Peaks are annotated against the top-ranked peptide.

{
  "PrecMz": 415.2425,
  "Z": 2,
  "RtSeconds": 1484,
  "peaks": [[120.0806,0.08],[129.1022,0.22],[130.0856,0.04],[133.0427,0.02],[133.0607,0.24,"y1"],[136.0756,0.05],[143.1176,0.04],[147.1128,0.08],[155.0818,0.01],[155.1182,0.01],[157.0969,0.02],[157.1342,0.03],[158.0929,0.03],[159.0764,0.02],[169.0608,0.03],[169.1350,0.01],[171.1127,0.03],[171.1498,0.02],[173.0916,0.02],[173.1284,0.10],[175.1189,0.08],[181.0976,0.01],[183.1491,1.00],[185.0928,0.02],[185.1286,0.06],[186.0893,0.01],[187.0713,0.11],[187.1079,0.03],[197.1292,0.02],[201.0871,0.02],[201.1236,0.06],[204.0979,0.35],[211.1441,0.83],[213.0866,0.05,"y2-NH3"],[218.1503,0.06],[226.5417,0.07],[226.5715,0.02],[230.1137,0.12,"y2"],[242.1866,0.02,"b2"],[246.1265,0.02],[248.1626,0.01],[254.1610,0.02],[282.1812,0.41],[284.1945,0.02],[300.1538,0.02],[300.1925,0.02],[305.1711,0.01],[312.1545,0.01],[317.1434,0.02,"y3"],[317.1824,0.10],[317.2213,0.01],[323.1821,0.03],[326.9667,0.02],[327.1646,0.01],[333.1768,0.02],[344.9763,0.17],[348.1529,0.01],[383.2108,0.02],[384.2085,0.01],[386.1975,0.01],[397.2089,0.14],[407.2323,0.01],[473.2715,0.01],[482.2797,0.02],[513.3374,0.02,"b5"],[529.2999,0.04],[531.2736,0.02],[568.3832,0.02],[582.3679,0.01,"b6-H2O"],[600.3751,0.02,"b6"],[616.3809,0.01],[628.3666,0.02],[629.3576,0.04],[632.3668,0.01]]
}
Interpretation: KLSAISPN
Certainty: outside chance, 25%
Lower-ranked matches: n/a

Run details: This sample is of Fervidobacterium changbaicum origin. Sample conditions: strain: CBS-1; genome: CP026721. The digesting enzyme was trypsin. Instrument | Orbitrap Exploris 480.